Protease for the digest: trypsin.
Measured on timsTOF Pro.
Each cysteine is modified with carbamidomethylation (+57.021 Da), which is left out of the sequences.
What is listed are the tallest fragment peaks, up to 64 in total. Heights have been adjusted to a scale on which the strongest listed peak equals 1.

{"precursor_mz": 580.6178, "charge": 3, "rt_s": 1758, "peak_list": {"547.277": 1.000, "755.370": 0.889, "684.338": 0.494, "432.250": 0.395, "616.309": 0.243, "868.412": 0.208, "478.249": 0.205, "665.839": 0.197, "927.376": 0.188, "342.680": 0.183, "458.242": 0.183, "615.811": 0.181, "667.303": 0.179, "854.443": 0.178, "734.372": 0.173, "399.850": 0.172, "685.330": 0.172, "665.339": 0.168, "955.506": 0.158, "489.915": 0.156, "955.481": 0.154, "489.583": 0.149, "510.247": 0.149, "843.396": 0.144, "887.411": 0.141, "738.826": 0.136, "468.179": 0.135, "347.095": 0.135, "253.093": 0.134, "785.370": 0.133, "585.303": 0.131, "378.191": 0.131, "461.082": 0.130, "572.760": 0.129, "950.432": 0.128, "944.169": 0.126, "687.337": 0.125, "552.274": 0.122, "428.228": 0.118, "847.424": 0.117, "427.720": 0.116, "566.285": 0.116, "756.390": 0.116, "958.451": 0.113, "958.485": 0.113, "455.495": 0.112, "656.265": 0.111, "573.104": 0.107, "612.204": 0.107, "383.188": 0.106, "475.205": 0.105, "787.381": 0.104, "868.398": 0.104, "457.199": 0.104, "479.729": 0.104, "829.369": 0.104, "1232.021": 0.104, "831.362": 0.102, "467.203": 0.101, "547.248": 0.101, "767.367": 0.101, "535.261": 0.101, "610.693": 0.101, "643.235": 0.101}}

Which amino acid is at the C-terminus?
Arginine [R].

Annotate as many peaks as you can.
432.250 y4; 547.277 y5 +D; 684.338 y6 +H; 342.680 y6++; 755.370 y7 +A; 378.191 y7++; 854.443 y8 +V; 427.720 y8++; 955.506 y9 +T; 478.249 y9++; 615.811 y12++ +AGF; 665.339 y13++ +V; 489.583 y14+++ +H; 510.247 b5; 785.370 b8 +AGF; 667.303 y6-NH3; 767.367 b8-H2O; 868.412 b9-H2O; 253.093 int HD; 489.915 y14+++ M+1; 616.309 y12++ M+1; 665.839 y13++ M+1

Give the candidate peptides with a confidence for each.
AMAHVAGFTVAHDVSAR
Confidence: 0.99
Also possible: none